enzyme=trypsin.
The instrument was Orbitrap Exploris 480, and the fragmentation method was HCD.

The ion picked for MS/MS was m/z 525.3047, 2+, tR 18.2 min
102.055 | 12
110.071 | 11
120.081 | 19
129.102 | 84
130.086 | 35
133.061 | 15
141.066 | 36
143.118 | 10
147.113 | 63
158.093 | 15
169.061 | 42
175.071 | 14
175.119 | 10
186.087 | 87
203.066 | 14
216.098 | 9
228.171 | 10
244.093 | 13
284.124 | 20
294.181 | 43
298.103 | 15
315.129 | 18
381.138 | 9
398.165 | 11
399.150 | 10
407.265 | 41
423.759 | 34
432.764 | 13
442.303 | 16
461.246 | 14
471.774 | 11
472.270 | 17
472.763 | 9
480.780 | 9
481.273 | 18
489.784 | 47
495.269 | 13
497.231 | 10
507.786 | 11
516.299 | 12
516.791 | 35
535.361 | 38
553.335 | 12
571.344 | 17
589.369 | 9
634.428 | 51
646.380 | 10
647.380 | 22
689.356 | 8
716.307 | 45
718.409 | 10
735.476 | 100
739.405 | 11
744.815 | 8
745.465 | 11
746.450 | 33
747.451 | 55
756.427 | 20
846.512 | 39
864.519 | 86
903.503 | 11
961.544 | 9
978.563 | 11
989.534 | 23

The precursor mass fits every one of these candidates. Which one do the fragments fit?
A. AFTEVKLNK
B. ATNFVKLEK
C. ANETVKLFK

Answer: C

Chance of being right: 0.99
Identified fragments: 147.11: y1+ +K; 294.18: y2+ +F; 407.27: y3+ +L; 535.36: y4+ +K; 634.43: y5+ +V; 735.48: y6+ +T; 864.52: y7+ +E; 432.76: y7++; 978.56: y8+ +N; 489.78: y8++; 186.09: b2+ +AN; 315.13: b3+ +E; 756.43: b7+; 129.10: y1-H2O+; 130.09: y1-NH3+; 846.51: y7-H2O+; 423.76: y7-H2O++; 961.54: y8-NH3+; 480.78: y8-H2O++; 481.27: y8-NH3++; 169.06: b2-NH3+; 298.10: b3-NH3+; 398.17: b4-H2O+; 399.15: b4-NH3+; 497.23: b5-H2O+; 739.41: b7-NH3+; 158.09: a2+; 516.30: prec-H2O++; 516.79: prec-NH3++; 216.10: NE-CO internal; 228.17: VK internal; 244.09: NE internal; 442.30: TVKL internal; 102.06: imm E; 120.08: imm F